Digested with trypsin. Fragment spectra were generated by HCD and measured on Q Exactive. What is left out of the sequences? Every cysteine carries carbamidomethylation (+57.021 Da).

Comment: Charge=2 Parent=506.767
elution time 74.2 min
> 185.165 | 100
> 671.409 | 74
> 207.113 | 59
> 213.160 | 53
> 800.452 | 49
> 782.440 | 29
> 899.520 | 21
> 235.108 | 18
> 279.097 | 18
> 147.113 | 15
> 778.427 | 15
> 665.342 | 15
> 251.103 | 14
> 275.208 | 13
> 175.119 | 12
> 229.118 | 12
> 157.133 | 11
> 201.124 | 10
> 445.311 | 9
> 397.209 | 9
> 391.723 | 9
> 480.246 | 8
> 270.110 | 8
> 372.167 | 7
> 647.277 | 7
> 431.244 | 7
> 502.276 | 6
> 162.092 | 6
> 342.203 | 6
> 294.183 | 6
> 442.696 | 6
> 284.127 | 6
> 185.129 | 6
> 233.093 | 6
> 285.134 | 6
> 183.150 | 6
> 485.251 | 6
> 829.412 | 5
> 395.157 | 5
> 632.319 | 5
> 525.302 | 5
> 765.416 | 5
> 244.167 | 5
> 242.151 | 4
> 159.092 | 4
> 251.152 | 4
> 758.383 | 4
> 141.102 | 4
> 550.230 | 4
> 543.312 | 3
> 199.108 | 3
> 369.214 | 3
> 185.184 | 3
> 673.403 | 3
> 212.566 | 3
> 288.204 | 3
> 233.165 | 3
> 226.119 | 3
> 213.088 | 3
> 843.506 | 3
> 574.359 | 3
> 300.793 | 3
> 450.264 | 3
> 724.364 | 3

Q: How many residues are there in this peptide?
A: Residues: 8.

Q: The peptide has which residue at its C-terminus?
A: It is lysine (K).

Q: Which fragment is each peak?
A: 147.113 y1, 207.113 a2, 235.108 b2, 294.183 y2, 431.244 y3, 485.251 y4-17, 502.276 y4, 665.342 y5, 778.427 y6

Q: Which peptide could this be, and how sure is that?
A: SFLYAHFK, confident, 99%

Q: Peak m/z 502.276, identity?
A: At m/z 502.276 the ion is y4, which denotes the last 4 residues (AHFK), charge 1+.